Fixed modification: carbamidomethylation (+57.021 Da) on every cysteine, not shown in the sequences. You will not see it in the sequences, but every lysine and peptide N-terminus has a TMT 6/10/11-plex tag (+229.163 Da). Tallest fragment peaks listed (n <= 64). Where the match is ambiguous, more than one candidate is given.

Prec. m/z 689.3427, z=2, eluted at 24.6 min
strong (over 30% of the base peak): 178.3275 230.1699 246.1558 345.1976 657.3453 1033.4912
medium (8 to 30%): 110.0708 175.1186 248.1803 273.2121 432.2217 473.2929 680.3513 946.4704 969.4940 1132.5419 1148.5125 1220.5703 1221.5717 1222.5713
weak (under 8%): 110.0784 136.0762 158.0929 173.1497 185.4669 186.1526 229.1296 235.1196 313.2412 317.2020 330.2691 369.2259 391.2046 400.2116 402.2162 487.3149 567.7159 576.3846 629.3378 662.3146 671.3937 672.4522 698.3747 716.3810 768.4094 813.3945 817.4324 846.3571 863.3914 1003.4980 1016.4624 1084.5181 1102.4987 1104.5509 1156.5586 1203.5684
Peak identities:
175.1186 → y1 +R
246.1558 → y2 +A
432.2217 → y4 +GE
662.3146 → y6 +TE
863.3914 → y8 +NS
1033.4912 → y10 +GL
345.1976 → b1 +N(+0.98)
402.2162 → b2 +G
629.3378 → b4 +LN
716.3810 → b5 +S
817.4324 → b6 +T
946.4704 → b7 +E
1003.4980 → b8 +G
1132.5419 → b9 +E
1203.5684 → b10 +A
158.0929 → y1-NH3
229.1296 → y2-NH3
846.3571 → y8-NH3
1016.4624 → y10-NH3
698.3747 → b5-H2O
317.2020 → a1
487.3149 → a3
680.3513 → precursor-H2O++
230.1699 → intact tag
Plausible peptides: {"N(+0.98)GLNSTEGEAR": 0.99}
Modified residues: deamidation on N1
Elemental formula: C52[13C]4H93N16[15N]O23
Theoretical neutral mass: 1376.6735 Da
Mass error: -1.9 ppm
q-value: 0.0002
Taxon: Homo sapiens
Precursor neutral mass: 1376.671 Da

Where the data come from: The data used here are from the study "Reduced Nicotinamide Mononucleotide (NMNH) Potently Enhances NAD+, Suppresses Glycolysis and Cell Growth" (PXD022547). The origin of the sample is Homo sapiens. Sample conditions: material: cultured cells. The enzyme used for digestion was trypsin. The instrument in this experiment was Orbitrap Fusion Lumos; ions were fragmented by HCD.